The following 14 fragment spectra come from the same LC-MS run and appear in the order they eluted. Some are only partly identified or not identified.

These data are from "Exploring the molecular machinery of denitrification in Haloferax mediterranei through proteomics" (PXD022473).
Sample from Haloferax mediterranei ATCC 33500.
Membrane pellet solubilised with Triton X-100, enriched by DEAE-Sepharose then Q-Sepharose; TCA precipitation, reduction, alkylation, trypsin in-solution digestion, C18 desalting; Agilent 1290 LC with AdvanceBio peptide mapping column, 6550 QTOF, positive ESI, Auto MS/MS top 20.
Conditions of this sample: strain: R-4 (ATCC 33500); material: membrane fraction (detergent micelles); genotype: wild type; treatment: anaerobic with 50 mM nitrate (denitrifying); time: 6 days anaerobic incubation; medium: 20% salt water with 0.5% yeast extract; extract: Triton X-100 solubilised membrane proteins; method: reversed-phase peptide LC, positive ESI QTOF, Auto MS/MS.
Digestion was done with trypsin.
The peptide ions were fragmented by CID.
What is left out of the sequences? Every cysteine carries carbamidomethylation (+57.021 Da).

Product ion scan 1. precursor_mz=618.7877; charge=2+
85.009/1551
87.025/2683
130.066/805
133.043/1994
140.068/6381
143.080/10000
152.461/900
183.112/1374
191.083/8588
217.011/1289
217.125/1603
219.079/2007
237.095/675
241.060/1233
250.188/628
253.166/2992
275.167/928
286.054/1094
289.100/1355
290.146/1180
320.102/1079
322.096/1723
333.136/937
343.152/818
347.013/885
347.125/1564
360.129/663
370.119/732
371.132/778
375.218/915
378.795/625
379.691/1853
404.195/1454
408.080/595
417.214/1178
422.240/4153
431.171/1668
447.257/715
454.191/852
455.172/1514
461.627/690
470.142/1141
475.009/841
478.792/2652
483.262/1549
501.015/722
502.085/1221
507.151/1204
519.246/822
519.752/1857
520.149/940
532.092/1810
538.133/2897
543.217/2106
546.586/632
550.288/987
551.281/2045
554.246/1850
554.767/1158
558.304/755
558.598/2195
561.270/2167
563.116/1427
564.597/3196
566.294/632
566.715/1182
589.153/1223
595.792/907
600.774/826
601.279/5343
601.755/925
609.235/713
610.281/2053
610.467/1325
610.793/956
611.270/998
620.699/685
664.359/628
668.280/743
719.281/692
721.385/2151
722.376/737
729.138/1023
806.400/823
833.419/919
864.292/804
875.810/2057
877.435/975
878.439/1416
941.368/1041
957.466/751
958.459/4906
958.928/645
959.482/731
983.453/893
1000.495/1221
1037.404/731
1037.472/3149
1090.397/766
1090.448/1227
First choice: AGACAN[Deamidated]CASILK - very low
Observed mass: 1235.561 Da
What each peak is:
m/z 133.043: imm(C(cam))
m/z 360.129: b4
m/z 431.171: b5
m/z 519.246: y9++
m/z 554.767: y10++
m/z 610.281: parent-NH3++
m/z 806.400: y7
m/z 864.292: b9
m/z 877.435: y8
m/z 1037.472: y9
m/z 1090.448: b11

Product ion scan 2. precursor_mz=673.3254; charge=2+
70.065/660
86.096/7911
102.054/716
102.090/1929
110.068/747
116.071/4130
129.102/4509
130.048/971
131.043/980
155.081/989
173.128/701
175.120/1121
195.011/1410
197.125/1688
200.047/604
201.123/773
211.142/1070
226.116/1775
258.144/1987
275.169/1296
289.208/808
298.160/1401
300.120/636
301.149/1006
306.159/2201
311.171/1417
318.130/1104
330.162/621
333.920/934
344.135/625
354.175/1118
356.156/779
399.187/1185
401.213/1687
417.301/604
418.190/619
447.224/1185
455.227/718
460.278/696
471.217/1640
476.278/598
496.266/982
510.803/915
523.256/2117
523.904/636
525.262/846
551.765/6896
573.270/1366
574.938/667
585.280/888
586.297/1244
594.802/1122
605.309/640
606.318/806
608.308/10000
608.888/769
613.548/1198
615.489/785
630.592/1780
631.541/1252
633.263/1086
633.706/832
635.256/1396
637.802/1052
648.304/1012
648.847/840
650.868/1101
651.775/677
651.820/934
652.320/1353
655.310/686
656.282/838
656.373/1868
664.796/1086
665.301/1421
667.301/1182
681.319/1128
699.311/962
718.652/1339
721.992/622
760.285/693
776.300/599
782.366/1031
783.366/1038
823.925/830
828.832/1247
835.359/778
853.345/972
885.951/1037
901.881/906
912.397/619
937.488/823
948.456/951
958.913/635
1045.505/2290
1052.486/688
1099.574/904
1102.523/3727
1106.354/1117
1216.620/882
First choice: [Carbamyl]-SIGPLDDETVEK - medium
Observed mass: 1344.636 Da
What each peak is:
m/z 70.065: imm(P)
m/z 86.096: imm(L/I)
m/z 102.054: imm(E)
m/z 129.102: y1-H2O
m/z 131.043: b1
m/z 226.116: b2-H2O
m/z 258.144: y2-H2O
m/z 301.149: b3
m/z 418.190: y7++
m/z 476.278: y4
m/z 523.256: y9++
m/z 551.765: y10++
m/z 605.309: y5
m/z 608.308: y11++
m/z 835.359: y7
m/z 948.456: y8
m/z 1045.505: y9
m/z 1052.486: b10-H2O
m/z 1102.523: y10

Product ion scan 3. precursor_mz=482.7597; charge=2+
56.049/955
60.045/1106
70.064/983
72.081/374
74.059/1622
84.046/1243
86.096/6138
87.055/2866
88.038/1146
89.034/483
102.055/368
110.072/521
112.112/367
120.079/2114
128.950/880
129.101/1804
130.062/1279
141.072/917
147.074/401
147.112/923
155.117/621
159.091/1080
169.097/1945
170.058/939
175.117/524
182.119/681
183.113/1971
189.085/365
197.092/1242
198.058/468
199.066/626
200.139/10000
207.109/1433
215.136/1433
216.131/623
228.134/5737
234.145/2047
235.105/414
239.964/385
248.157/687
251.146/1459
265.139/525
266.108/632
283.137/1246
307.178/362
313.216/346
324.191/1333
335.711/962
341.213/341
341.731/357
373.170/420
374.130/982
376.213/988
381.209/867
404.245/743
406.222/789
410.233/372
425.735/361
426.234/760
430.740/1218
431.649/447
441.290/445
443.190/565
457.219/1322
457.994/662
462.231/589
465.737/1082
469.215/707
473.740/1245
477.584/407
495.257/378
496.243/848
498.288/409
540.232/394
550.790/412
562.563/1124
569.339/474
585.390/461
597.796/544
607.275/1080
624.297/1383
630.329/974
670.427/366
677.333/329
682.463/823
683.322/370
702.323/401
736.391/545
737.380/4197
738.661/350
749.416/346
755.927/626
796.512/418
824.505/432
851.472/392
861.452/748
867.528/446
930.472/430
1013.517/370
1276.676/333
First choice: NLLQN[Deamidated]FSK - fairly high; alternatively NLLQ[Deamidated]NFSK - very low
Theoretical neutral mass: 963.5025 Da; Protein match: Extracellular solute-binding protein (rbsB-2, I3R826); Observed mass: 963.505 Da
What each peak is (first sequence):
m/z 60.045: imm(S)
m/z 84.046: imm(Q-NH3)
m/z 86.096: imm(L/I)
m/z 87.055: a1
m/z 120.079: imm(F)
m/z 129.101: y1-H2O
m/z 147.112: y1
m/z 200.139: a2
m/z 216.131: y2-H2O
m/z 228.134: b2
m/z 234.145: y2
m/z 324.191: b3-NH3
m/z 341.213: b3
m/z 381.209: y3
m/z 425.735: y7++
m/z 496.243: y4
m/z 607.275: y5-NH3
m/z 624.297: y5
m/z 737.380: y6

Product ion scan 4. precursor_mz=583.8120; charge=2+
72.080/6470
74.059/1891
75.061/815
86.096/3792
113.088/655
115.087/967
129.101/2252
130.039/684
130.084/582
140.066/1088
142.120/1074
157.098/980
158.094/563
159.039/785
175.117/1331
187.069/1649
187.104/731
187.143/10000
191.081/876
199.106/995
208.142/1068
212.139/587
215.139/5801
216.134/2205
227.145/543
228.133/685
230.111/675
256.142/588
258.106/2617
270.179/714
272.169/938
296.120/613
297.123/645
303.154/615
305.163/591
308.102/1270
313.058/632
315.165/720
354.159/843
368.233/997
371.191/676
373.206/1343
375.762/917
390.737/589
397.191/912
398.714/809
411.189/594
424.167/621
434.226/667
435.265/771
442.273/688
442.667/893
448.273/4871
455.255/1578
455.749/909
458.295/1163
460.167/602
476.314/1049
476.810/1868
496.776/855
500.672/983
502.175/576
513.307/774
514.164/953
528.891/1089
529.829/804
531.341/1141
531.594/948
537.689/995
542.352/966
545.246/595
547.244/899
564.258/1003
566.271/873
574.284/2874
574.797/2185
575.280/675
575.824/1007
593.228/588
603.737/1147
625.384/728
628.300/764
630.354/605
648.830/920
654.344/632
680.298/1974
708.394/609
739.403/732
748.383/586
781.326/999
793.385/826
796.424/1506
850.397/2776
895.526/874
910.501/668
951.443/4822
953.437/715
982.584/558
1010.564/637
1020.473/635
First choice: none found
Observed mass: 1165.609 Da

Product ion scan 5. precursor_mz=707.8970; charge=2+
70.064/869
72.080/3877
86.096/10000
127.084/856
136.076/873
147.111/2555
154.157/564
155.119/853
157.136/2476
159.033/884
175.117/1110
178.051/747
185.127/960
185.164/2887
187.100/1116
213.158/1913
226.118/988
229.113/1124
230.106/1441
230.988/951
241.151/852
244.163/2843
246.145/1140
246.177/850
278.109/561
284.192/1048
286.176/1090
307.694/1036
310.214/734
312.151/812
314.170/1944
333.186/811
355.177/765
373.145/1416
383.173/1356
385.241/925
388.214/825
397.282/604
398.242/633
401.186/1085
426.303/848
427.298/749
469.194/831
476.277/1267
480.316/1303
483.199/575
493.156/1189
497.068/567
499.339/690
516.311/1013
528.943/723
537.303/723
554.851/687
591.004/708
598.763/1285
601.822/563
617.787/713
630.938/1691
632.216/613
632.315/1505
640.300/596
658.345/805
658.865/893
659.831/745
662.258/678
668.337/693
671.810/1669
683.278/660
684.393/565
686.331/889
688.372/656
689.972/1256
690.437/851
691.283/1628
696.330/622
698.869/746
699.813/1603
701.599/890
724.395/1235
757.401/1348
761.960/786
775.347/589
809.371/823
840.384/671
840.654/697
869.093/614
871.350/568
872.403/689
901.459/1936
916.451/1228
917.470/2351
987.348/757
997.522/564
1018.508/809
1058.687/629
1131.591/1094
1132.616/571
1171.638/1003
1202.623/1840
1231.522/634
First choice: VIAITPPADGTLPK with a sodium ion in place of a proton (+21.982 Da) (unlocalised) - low
Observed mass: 1413.779 Da
What each peak is:
m/z 70.064: imm(P)
m/z 72.080: imm(V)
m/z 86.096: imm(L/I)
m/z 147.111: y1
m/z 185.164: a2
m/z 213.158: b2
m/z 244.163: y2
m/z 284.192: b3
m/z 397.282: b4
m/z 480.316: b5-H2O
m/z 601.822: y12++
m/z 917.470: y9
m/z 1018.508: y10
m/z 1131.591: y11
m/z 1171.638: b12
m/z 1202.623: y12

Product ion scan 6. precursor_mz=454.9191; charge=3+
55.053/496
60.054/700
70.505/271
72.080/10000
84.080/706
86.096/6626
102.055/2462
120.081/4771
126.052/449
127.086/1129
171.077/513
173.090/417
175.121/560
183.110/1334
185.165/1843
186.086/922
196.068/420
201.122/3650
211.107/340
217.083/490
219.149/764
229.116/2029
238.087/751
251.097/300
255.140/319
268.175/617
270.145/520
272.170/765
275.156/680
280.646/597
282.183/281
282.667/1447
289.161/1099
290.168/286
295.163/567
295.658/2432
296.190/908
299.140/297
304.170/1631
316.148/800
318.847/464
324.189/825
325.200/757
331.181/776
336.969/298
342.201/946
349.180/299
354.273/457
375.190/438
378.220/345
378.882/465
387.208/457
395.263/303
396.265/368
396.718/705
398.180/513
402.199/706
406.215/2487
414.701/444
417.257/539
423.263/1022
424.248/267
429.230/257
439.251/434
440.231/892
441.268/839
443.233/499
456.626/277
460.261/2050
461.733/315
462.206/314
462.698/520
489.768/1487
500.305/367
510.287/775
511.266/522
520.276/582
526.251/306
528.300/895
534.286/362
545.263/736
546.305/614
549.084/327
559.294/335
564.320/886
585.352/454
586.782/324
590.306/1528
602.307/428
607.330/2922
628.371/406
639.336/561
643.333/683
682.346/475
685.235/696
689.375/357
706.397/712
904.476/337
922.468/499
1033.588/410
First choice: EVIVSEVFK[Carbamyl]NR - fairly high
Theoretical neutral mass: 1361.7303 Da; Protein match: ABC transporter substrate-binding protein (dppA, I3R0P6); Observed mass: 1361.735 Da
What each peak is:
m/z 72.080: imm(V)
m/z 86.096: imm(L/I)
m/z 102.055: a1
m/z 120.081: imm(F)
m/z 175.121: y1
m/z 201.122: a2
m/z 211.107: b2-H2O
m/z 217.083: int. SE
m/z 229.116: b2
m/z 289.161: y2
m/z 295.658: y4-NH3++
m/z 304.170: y4++
m/z 316.148: int. VSE
m/z 324.189: b3-H2O
m/z 342.201: b3
m/z 423.263: b4-H2O
m/z 429.230: int. IVSE
m/z 441.268: b4
m/z 443.233: y3-NH3
m/z 460.261: y3
m/z 461.733: y7++
m/z 500.305: a5
m/z 510.287: b5-H2O
m/z 511.266: y8++
m/z 528.300: b5
m/z 559.294: y9-NH3++
m/z 590.306: y4-NH3
m/z 607.330: y4
m/z 639.336: b6-H2O
m/z 689.375: y5-NH3
m/z 706.397: y5
m/z 922.468: y7

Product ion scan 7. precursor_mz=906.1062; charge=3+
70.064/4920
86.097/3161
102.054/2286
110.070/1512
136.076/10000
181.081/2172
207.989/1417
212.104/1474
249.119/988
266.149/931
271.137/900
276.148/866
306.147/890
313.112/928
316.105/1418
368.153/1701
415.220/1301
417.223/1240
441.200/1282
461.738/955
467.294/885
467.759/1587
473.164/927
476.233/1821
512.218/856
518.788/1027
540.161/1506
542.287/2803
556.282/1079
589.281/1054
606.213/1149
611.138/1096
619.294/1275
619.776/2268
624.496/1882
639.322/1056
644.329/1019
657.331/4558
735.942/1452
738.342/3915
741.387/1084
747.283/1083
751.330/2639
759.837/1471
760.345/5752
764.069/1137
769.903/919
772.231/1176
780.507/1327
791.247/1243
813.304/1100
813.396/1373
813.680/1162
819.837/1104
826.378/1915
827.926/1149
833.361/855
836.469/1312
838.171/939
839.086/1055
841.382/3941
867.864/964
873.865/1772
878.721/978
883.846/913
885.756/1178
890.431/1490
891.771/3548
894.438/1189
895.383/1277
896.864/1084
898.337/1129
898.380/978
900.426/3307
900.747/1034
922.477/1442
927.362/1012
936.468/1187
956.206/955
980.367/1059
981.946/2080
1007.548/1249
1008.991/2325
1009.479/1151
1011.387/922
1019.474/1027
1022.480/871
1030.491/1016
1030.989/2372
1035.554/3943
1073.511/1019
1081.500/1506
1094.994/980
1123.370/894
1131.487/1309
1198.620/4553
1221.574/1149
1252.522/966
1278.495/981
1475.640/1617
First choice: not identified
Observed mass: 2715.297 Da

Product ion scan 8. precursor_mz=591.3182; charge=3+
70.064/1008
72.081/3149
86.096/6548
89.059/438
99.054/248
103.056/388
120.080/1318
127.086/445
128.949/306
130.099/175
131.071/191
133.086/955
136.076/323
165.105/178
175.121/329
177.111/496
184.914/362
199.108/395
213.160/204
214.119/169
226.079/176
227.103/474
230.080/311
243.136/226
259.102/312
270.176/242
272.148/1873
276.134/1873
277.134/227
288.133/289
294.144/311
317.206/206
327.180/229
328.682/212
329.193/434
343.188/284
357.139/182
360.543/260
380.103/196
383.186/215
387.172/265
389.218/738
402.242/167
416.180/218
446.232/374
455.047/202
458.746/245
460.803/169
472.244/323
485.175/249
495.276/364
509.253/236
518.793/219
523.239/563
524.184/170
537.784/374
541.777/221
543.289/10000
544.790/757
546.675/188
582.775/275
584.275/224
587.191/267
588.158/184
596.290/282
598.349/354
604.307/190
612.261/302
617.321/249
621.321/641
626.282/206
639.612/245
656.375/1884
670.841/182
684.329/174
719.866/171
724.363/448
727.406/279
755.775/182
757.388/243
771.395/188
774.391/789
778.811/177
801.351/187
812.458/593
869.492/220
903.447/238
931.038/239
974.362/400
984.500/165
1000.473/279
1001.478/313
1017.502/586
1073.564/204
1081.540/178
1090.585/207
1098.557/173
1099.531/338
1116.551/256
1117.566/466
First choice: FQLVEK[Carbamyl]DGGVIPEAAR - medium
Observed mass: 1770.933 Da
What each peak is:
m/z 70.064: imm(P)
m/z 72.081: imm(V)
m/z 86.096: imm(L/I)
m/z 120.080: imm(F)
m/z 175.121: y1
m/z 199.108: int. PE-CO
m/z 213.160: int. LV
m/z 214.119: int. GGV
m/z 227.103: int. PE
m/z 272.148: y5++
m/z 276.134: b2
m/z 389.218: b3
m/z 416.180: int. EK[Carbamyl]D
m/z 446.232: y4
m/z 509.253: b9++
m/z 543.289: y5
m/z 617.321: b5
m/z 656.375: y6
m/z 719.866: b13-NH3++
m/z 771.395: b6-NH3
m/z 812.458: y8
m/z 869.492: y9
m/z 903.447: b7
m/z 984.500: y10
m/z 1000.473: b9-NH3
m/z 1001.478: b9-NH3 M+1
m/z 1017.502: b9
m/z 1098.557: b10-H2O
m/z 1099.531: b10-NH3
m/z 1116.551: b10

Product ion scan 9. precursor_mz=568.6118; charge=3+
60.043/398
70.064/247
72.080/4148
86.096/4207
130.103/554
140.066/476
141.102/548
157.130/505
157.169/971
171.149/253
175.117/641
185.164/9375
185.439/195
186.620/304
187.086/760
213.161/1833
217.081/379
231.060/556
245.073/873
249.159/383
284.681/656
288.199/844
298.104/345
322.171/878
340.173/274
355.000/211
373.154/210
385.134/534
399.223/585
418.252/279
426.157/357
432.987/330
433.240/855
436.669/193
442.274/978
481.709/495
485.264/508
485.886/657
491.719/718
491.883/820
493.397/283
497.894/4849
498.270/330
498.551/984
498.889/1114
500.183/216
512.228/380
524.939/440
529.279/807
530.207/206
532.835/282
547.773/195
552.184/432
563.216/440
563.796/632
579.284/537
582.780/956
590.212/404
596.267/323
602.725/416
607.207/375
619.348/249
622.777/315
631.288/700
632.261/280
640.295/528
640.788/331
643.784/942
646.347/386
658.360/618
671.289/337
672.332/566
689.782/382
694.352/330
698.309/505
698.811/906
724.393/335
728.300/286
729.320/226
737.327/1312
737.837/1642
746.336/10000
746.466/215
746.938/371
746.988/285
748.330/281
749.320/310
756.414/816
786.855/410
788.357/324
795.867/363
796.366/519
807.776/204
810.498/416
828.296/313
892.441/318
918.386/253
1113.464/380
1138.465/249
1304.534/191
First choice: IVPDDALGEPLEEIR plus a calcium ion in place of two protons (+37.947 Da), site not determined - fairly high
Protein match: A-type ATP synthase subunit I (atpI, I3R1C6); Observed mass: 1702.814 Da
What each peak is:
m/z 70.064: imm(P)
m/z 72.080: imm(V)
m/z 86.096: imm(L/I)
m/z 175.117: y1
m/z 185.164: a2
m/z 213.161: b2
m/z 231.060: int. DD
m/z 288.199: y2
m/z 481.709: y8-H2O++
m/z 497.894: y13+++
m/z 582.780: y10++
m/z 631.288: y11-H2O++
m/z 640.295: y11++
m/z 724.393: b7
m/z 737.327: y13-H2O++
m/z 737.837: y13-NH3++
m/z 746.336: y13++
m/z 756.414: y6
m/z 786.855: y14-H2O++
m/z 795.867: y14++
m/z 796.366: y14++ M+1

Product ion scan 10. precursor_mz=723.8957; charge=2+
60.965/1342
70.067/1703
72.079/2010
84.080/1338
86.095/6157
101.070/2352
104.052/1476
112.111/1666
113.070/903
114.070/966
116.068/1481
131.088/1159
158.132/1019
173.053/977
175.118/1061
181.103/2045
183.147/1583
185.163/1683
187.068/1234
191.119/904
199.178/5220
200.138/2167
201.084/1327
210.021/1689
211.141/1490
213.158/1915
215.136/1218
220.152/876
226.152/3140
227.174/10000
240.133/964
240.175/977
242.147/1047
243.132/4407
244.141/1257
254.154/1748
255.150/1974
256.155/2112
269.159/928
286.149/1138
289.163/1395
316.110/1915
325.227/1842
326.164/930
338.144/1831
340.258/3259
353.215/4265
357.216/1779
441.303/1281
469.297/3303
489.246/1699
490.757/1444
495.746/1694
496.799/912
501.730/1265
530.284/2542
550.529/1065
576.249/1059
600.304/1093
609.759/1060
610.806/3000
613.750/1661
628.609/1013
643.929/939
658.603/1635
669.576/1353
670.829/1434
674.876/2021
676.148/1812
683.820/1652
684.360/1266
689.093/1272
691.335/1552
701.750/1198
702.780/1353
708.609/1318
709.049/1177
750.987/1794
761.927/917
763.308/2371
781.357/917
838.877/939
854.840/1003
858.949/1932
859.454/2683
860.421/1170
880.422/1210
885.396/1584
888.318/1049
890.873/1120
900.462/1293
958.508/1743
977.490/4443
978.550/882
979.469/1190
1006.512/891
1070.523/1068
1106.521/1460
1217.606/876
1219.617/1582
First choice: LIIEPVQFAMER via the M+1 peak - high
Theoretical neutral mass: 1444.7748 Da; Protein match: SRPBCC family protein (HFX_0474, I3R1U7); Observed mass: 1445.777 Da (M+1 peak)
What each peak is:
m/z 70.067: imm(P)
m/z 72.079: imm(V)
m/z 86.095: imm(L/I)
m/z 101.070: imm(Q)
m/z 104.052: imm(M)
m/z 175.118: y1
m/z 199.178: a2
m/z 227.174: b2
m/z 286.149: y2-H2O
m/z 340.258: b3
m/z 441.303: a4
m/z 469.297: b4
m/z 489.246: y8++
m/z 781.357: y6
m/z 880.422: y7
m/z 977.490: y8
m/z 1106.521: y9
m/z 1219.617: y10

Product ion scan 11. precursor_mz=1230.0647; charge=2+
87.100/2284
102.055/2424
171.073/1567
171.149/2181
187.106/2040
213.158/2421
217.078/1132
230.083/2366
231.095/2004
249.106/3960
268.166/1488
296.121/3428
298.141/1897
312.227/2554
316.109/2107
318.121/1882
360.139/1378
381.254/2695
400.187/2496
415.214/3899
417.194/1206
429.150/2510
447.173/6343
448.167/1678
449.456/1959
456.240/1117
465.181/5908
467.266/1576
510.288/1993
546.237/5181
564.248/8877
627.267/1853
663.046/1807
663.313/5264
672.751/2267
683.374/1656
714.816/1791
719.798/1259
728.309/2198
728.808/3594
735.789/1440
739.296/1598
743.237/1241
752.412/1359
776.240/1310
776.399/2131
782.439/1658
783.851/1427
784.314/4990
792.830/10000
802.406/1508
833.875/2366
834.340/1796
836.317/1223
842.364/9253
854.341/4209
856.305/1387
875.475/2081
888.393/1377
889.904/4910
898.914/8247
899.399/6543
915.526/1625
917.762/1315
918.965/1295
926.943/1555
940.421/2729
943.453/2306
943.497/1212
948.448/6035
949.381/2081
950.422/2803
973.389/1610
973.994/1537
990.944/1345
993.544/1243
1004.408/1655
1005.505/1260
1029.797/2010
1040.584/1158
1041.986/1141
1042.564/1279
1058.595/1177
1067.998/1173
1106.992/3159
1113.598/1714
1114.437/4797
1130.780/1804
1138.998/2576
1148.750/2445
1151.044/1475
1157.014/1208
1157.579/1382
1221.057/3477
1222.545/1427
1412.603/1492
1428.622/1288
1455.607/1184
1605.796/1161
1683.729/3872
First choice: no reliable match
Observed mass: 2458.115 Da

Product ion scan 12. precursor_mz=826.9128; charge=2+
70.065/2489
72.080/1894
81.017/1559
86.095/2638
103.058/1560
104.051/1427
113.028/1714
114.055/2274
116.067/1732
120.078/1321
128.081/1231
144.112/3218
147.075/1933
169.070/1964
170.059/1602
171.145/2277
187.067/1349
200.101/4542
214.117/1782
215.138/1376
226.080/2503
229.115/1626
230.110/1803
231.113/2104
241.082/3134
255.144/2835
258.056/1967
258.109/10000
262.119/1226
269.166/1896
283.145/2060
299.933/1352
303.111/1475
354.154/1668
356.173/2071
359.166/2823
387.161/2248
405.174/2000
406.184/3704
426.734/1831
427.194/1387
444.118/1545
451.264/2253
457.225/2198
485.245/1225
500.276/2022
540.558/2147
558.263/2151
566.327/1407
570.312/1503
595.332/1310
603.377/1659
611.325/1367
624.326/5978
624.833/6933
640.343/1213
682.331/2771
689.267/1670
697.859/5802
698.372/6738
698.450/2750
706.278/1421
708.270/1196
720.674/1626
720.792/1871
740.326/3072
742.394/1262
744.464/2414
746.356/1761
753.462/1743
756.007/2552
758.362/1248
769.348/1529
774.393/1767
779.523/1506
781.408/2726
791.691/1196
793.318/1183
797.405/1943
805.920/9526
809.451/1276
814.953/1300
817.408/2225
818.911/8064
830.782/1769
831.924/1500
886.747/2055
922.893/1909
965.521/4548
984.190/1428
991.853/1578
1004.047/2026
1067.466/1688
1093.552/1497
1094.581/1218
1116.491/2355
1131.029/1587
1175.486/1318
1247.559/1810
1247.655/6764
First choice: EQFPGQALVCALYR via the M+1 peak - low
Observed mass: 1651.811 Da (M+1 peak)
What each peak is:
m/z 70.065: imm(P)
m/z 72.080: imm(V)
m/z 86.095: imm(L/I)
m/z 230.110: a2
m/z 241.082: b2-NH3
m/z 258.109: b2
m/z 387.161: b3-H2O
m/z 405.174: b3
m/z 451.264: y3
m/z 566.327: int. PGQALV
m/z 624.326: y11++
m/z 624.833: y11++ M+1
m/z 682.331: y5
m/z 697.859: y12++
m/z 740.326: b7-H2O
m/z 781.408: y6
m/z 817.408: parent-H2O++
m/z 965.521: y8
m/z 1247.655: y11

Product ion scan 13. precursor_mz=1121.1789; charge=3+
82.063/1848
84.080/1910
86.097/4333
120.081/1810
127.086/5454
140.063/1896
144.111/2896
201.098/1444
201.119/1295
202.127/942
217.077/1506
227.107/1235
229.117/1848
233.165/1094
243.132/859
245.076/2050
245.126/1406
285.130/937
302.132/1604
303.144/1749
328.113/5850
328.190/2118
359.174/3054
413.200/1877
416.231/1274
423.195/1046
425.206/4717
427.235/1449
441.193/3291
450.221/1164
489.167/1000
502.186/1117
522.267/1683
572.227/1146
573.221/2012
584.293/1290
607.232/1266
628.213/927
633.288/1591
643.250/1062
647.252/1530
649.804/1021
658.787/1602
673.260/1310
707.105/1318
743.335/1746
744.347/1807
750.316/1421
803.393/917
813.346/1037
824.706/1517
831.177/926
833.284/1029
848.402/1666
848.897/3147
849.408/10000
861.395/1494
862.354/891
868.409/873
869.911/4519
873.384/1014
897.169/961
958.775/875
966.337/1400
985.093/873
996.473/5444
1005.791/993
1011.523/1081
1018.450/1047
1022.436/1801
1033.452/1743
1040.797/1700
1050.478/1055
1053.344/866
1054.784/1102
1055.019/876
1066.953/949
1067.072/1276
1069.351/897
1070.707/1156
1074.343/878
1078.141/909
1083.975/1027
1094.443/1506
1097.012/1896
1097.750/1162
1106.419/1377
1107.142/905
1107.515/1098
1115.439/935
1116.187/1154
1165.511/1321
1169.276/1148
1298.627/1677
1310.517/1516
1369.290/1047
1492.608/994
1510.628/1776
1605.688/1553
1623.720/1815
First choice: TVPFNTDQFDESEIPDDIMK[Carbamyl]FPETEAFR - low
Observed mass: 3360.515 Da
What each peak is:
m/z 86.097: imm(L/I)
m/z 120.081: imm(F)
m/z 302.132: int. TEA
m/z 328.113: int. PDD
m/z 416.231: int. IMK[Carbamyl]
m/z 425.206: y7++
m/z 427.235: b4-H2O
m/z 522.267: y4
m/z 584.293: y9++
m/z 649.804: y10++
m/z 743.335: int. PDDIMK[Carbamyl]
m/z 849.408: y7
m/z 861.395: y14-NH3++
m/z 869.911: y14++
m/z 996.473: y8
m/z 1033.452: b9-NH3
m/z 1050.478: b9
m/z 1165.511: b10
m/z 1298.627: y10
m/z 1492.608: b13-H2O
m/z 1510.628: b13
m/z 1605.688: b14-H2O
m/z 1623.720: b14

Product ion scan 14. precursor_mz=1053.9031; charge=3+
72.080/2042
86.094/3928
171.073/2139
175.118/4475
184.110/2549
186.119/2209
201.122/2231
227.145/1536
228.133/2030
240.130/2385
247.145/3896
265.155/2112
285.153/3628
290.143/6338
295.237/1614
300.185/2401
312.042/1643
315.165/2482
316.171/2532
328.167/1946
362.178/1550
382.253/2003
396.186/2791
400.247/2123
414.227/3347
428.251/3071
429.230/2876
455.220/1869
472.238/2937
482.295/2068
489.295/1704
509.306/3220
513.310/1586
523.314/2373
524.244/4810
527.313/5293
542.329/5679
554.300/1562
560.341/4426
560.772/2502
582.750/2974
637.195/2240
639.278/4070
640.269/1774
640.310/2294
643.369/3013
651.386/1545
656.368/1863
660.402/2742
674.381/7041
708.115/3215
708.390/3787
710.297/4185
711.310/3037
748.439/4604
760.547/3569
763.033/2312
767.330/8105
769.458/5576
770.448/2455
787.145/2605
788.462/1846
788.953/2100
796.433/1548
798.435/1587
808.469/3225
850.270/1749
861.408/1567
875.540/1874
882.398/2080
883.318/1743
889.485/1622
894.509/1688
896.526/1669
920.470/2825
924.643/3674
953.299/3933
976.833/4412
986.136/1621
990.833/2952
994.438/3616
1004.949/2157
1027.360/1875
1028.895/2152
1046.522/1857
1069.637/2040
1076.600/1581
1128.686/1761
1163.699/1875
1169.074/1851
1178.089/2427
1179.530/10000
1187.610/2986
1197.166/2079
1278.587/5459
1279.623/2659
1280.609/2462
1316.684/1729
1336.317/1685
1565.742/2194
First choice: LNSLVFLPAIGLAQGVSTVVGQNLGADYADR via the M+1 peak - fairly high
Theoretical neutral mass: 3157.6772 Da; Protein match: Efflux protein, MATE family (matE, I3R728); Observed mass: 3158.687 Da (M+1 peak)
What each peak is:
m/z 72.080: imm(V)
m/z 86.094: imm(L/I)
m/z 175.118: y1
m/z 228.133: b2
m/z 285.153: int. QGV
m/z 290.143: y2
m/z 315.165: b3
m/z 428.251: b4
m/z 509.306: b5-H2O
m/z 524.244: y4
m/z 527.313: b5
m/z 639.278: y5
m/z 656.368: b6-H2O
m/z 674.381: b6
m/z 710.297: y6
m/z 767.330: y7
m/z 769.458: b7-H2O
m/z 770.448: b7-NH3
m/z 861.408: y17++
m/z 994.438: y9
m/z 1178.089: y24-NH3++
m/z 1179.530: y11
m/z 1278.587: y12
m/z 1316.684: y26++
m/z 1565.742: y15